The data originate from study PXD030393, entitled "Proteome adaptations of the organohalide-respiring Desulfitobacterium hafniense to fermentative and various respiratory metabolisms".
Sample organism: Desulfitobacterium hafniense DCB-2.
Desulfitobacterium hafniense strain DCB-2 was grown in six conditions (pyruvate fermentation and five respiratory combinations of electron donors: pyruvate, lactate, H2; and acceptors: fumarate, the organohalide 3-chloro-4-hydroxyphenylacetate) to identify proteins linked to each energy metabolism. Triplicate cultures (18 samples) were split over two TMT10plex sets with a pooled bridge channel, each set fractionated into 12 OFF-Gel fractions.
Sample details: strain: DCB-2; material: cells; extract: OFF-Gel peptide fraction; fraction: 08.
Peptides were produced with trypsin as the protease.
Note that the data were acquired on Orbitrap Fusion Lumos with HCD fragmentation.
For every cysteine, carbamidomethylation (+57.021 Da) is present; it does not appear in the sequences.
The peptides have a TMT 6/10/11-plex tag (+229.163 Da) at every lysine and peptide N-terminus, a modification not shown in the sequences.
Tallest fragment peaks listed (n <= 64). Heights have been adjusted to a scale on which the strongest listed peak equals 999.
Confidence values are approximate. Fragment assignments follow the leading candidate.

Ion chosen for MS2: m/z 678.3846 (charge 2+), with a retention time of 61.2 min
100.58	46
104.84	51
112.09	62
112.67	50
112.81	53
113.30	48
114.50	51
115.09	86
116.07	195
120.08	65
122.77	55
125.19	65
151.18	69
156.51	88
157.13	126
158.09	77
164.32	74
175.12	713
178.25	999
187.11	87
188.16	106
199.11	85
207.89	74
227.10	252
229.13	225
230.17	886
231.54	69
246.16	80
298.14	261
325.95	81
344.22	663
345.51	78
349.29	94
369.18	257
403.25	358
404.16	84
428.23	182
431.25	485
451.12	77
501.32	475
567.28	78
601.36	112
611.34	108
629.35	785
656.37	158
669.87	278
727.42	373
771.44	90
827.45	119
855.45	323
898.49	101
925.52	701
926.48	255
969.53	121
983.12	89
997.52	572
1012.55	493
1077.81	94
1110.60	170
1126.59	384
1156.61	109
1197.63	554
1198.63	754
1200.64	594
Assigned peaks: tag ion (230.17) | b4 (629.35) | y1 (175.12) | y9 (925.52) | b1 (344.22) | b8 (997.52) | y10 (1012.55) | b2 (431.25) | y5 (501.32) | y7 (727.42) | a2 (403.25) | b6 (855.45) | prec-NH3++ (669.87) | internal-PEA (298.14) | internal-PEAA (369.18) | b7 (926.48) | internal-PE (227.10) | y2-NH3 (229.13) | b9 (1110.60) | a8 (969.53) | a6 (827.45) | a4 (601.36) | b4-H2O (611.34) | a7 (898.49) | internal-PT (199.11) | y2 (246.16) | y1-NH3 (158.09) | imm(R-NH3) (112.09)
Sequences that fit:
1. NSPTPEAAIAR [near certain]
Mods: only the fixed ones; Formula: C55[13C]4H99N16[15N]O19; Matched intensity: 61%; Bonds covered: 8 of 10; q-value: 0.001; Species: Desulfitobacterium hafniense; Observed mass: 1354.755 Da; Stretches of unproven order: P3-T4, P5-E6